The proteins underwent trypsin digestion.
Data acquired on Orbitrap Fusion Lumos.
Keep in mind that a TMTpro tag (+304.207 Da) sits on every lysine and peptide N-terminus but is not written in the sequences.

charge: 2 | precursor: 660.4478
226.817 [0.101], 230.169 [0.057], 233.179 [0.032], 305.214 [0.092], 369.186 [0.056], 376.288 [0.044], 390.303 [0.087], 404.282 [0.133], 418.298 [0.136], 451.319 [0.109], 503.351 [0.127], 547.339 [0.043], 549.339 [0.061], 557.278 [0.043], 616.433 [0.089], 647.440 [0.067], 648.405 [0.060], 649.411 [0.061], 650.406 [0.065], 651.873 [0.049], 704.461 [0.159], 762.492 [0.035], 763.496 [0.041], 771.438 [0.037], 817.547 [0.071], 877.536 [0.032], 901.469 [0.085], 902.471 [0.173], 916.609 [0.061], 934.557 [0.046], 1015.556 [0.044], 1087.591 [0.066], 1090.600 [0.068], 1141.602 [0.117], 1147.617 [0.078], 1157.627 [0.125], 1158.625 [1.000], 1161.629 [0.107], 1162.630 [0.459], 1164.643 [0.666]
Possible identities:
1. VVIGPVK | confident, 99%
Precursor error: -1.7 ppm
Matched intensity: 19%
Bond coverage: 5 of 6
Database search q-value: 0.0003
Measured neutral mass: 1318.881 Da
Stretches of unproven order: P5-V6
Peak assignments:
226.817 [0.101] = unknown, 230.169 [0.057] = unknown, 233.179 [0.032] = unknown, 305.214 [0.092] = intact tag, 369.186 [0.056] = unknown, 376.288 [0.044] = a1, 390.303 [0.087] = unknown, 404.282 [0.133] = b1, 418.298 [0.136] = unknown, 451.319 [0.109] = y1, 503.351 [0.127] = b2, 547.339 [0.043] = unknown, 549.339 [0.061] = unknown, 557.278 [0.043] = unknown, 616.433 [0.089] = b3, 647.440 [0.067] = y3, 648.405 [0.060] = unknown, 649.411 [0.061] = unknown, 650.406 [0.065] = unknown, 651.873 [0.049] = unknown, 704.461 [0.159] = y4, 762.492 [0.035] = unknown, 763.496 [0.041] = unknown, 771.438 [0.037] = unknown, 817.547 [0.071] = y5, 877.536 [0.032] = unknown, 901.469 [0.085] = unknown, 902.471 [0.173] = unknown, 916.609 [0.061] = y6, 934.557 [0.046] = unknown, 1015.556 [0.044] = unknown, 1087.591 [0.066] = unknown, 1090.600 [0.068] = unknown, 1141.602 [0.117] = unknown, 1147.617 [0.078] = unknown, 1157.627 [0.125] = unknown, 1158.625 [1.000] = unknown, 1161.629 [0.107] = unknown, 1162.630 [0.459] = unknown, 1164.643 [0.666] = unknown